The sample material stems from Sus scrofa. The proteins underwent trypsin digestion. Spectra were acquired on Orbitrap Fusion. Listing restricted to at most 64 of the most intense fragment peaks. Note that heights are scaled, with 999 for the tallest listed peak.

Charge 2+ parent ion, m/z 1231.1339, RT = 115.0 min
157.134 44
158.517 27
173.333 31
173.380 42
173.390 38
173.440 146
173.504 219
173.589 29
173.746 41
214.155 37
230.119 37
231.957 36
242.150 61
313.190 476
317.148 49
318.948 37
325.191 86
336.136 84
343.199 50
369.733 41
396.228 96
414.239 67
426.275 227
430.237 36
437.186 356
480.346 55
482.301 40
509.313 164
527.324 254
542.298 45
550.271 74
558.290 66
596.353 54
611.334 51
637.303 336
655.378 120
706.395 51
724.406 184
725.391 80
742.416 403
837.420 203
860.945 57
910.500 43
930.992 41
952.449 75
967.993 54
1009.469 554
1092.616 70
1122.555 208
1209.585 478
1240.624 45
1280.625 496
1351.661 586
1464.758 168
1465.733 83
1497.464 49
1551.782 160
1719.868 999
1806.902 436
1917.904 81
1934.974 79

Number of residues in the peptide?
The peptide is 24 residues long.

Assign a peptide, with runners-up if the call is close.
AIQLTQSPASLAASLGDTVSITC[Carboxymethyl]R (99%)

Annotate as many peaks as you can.
157.134 → a2
214.155 → internal IQ-28
242.150 → internal IQ
313.190 → b3
317.148 → internal TQS
325.191 → internal QLT-18
336.136 → y2
343.199 → internal QLT
426.275 → b4
437.186 → y3
509.313 → b5-18
527.324 → b5
550.271 → y4
637.303 → y5
655.378 → b6
724.406 → b7-18
725.391 → b7-17
742.416 → b7
837.420 → y7
910.500 → b9
952.449 → y8
967.993 → y19^2
1009.469 → y9
1092.616 → b11-18
1122.555 → y10
1209.585 → y11
1280.625 → y12
1351.661 → y13
1464.758 → y14
1551.782 → y15
1719.868 → y17
1806.902 → y18
1934.974 → y19

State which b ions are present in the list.
b3, b4, b5, b6, b7 and b9.